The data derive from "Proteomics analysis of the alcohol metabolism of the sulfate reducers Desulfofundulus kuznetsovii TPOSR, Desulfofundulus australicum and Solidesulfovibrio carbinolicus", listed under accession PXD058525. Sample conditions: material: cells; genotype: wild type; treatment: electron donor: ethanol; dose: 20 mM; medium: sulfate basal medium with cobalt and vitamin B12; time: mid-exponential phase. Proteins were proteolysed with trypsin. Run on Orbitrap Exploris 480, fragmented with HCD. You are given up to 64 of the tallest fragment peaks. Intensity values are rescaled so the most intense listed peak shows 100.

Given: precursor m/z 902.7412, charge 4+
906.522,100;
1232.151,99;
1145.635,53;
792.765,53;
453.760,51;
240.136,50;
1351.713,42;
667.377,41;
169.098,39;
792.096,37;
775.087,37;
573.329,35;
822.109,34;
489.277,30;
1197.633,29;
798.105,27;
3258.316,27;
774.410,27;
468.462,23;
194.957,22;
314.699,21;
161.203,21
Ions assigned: {"667.38": "y7", "906.52": "b9", "453.76": "b9(2+)", "489.28": "b10(2+)", "1145.64": "b12", "573.33": "b12(2+)", "774.41": "b23(3+)", "798.11": "b24(3+)", "1232.15": "b25(2+)", "1351.71": "b28(2+)", "169.10": "PA internal", "240.14": "APA internal"}
Best hit: AESKPAPKPAPAPVEDRPAPVQSAAPAAPAAPSAPAPK (0.60); else something else (0.40)
Neutral mass: 3606.936 Da